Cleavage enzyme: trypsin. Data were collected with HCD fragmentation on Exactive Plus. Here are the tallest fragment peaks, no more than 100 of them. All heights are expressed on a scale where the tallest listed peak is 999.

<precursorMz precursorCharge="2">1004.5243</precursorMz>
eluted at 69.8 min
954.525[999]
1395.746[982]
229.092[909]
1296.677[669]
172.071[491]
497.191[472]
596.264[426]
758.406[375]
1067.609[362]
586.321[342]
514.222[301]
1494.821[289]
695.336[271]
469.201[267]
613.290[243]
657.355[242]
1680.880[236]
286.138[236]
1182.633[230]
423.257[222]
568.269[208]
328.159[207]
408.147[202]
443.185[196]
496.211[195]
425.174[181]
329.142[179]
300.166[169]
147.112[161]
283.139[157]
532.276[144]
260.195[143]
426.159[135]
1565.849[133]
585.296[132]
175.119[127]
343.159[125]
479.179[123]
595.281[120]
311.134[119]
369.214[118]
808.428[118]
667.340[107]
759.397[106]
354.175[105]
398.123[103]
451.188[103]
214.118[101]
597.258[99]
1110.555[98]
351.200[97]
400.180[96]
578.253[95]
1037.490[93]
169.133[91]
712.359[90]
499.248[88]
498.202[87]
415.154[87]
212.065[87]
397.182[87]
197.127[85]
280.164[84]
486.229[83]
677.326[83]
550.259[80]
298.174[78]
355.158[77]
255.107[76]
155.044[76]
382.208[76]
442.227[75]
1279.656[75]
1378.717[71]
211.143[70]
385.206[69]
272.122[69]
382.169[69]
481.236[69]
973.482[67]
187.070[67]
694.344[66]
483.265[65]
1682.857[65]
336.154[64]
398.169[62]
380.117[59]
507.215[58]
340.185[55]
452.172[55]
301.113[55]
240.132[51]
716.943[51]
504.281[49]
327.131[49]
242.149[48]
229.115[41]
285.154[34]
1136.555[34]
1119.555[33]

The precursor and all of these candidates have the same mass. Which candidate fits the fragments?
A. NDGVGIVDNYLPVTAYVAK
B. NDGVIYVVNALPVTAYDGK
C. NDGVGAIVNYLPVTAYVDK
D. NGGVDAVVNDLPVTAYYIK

NGGVDAVVNDLPVTAYYIK, option D.

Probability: 99%
Fragment matches: 954.525 y8; 1395.746 y12; 229.092 b3; 1296.677 y11; 172.071 b2; 596.264 b7-NH3; 758.406 y6; 1067.609 y9; 586.321 y4; 514.222 b6; 1494.821 y13; 695.336 b8-NH3; 613.290 b7; 657.355 y5; 1680.880 y15; 286.138 internal VDA; 1182.633 y10; 423.257 y3; 328.159 b4; 443.185 b5; 496.211 b6-H2O; 425.174 b5-H2O; 329.142 internal VND; 300.166 a4; 147.112 y1; 532.276 internal PVTAY; 260.195 y2; 426.159 b5-NH3; 1565.849 y14; 585.296 a7; 343.159 internal NDL; 595.281 b7-H2O; 311.134 b4-NH3; 369.214 internal PVTA; 214.118 internal VN; 1037.490 b11-NH3; 169.133 internal PV-CO; 712.359 b8; 212.065 b3-NH3; 197.127 internal PV; 280.164 internal PVT-H2O; 486.229 a6; 298.174 internal PVT; 155.044 b2-NH3; 442.227 internal VNDL; 1279.656 y11-NH3; 1378.717 y12-NH3; 211.143 internal LP; 385.206 internal VDAV; 272.122 internal GVD; 187.070 internal DA; 694.344 b8-H2O; 336.154 internal TAY; 398.169 internal AYY; 327.131 internal YY